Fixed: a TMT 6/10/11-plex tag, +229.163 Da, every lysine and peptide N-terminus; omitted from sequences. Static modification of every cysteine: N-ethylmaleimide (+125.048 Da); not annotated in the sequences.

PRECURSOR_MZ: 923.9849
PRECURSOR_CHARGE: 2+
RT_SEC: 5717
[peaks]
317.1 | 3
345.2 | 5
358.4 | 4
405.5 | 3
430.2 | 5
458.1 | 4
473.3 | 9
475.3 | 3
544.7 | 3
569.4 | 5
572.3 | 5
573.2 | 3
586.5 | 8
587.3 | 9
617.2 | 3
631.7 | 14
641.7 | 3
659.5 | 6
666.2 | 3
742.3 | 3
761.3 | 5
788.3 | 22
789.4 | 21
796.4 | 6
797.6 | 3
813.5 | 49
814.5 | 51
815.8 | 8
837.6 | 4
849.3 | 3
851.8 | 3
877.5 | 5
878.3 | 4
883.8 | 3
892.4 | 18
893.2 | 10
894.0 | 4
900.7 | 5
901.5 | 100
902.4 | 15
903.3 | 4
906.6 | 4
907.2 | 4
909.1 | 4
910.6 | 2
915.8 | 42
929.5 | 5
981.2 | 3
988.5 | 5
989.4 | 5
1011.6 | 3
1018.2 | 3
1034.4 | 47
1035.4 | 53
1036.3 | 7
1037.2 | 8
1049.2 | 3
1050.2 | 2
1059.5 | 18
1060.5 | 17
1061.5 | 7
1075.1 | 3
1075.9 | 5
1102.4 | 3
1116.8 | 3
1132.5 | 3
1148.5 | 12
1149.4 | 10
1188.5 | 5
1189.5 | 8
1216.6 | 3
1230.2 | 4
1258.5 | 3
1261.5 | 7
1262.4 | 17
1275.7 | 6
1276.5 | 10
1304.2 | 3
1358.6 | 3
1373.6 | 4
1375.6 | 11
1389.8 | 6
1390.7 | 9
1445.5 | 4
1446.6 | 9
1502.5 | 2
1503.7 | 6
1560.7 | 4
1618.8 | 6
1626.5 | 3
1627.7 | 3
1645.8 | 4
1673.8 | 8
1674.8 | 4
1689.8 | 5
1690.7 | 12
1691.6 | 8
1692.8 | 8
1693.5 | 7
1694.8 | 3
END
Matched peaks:
- y(4), 473.3
- y(7) +NIL, 813.5
- y(9) +MD, 1059.5
- y(10) +E, 1188.5
- y(11) +S, 1275.7
- y(12) +N, 1389.8
- b(1) +S(+27.99), 345.2
- b(3) +LN, 572.3
- b(4) +S, 659.5
- b(5) +E, 788.3
- b(7) +MD, 1034.4
- b(8) +N, 1148.5
- b(9) +I, 1261.5
- y(7)-NH3, 796.4
- y(8)-H2O, 910.6
- y(11)-NH3, 1258.5
- b(6)-H2O, 901.5
- a(1), 317.1
- a(2), 430.2
- prec-NH3++, 915.8
- b(8) iso1, 1149.4
Possible identities:
1. S(+27.99)LNSEMDNILANLR (90%)
Modified residues: formylation on S1 | Elemental formula: C74[13C]4H132N21[15N]O27S | Calculated monoisotopic mass: 1845.9458 Da | Mass error: +5.1 ppm | Protein: Trifunctional enzyme subunit alpha, mitochondrial (Hadha, Q8BMS1) | Position in protein: 647-660 | Species: Mus musculus | Order not fixed by the main ion series: M6-D7, A11-R14

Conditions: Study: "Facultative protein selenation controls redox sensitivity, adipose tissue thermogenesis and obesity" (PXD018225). The biological source of the sample is Mus musculus. The peptides result from digestion with trypsin. Fragmentation by CID; spectra measured on LTQ Orbitrap Velos. Low-resolution MS/MS; allow 0.5 m/z on fragment masses.